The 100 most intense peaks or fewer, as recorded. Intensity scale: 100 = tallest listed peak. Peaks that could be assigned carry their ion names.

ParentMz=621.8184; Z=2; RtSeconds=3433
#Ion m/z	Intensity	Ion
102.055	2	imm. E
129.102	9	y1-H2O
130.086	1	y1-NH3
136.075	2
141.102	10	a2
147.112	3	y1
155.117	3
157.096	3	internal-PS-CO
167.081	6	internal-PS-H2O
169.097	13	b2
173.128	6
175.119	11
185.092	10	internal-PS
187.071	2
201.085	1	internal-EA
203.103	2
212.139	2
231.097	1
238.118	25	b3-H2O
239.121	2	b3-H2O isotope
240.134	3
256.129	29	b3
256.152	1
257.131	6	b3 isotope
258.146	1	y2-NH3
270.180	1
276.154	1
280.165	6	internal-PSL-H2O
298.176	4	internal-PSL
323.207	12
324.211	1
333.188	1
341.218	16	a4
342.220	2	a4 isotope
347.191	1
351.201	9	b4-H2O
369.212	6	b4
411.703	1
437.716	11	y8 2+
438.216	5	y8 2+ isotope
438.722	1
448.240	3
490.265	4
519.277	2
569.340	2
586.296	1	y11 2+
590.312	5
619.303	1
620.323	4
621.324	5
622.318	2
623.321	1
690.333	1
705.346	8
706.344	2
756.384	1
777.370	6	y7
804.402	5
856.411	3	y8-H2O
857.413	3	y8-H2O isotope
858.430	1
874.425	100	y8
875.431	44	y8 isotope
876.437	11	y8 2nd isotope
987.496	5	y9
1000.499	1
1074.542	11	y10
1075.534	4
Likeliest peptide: APSLPNTSEAQK, high, 99%
Mass error: -2.4 ppm; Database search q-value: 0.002; Peptide ends: one end was not made by the enzyme

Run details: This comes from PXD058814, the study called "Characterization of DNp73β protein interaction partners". The sample was obtained from Homo sapiens. Sample details: strain: Saos-2; material: cells; extract: co-immunoprecipitate. Digested with trypsin. Mass spectrometer: Q Exactive HF. Fragmentation method: HCD.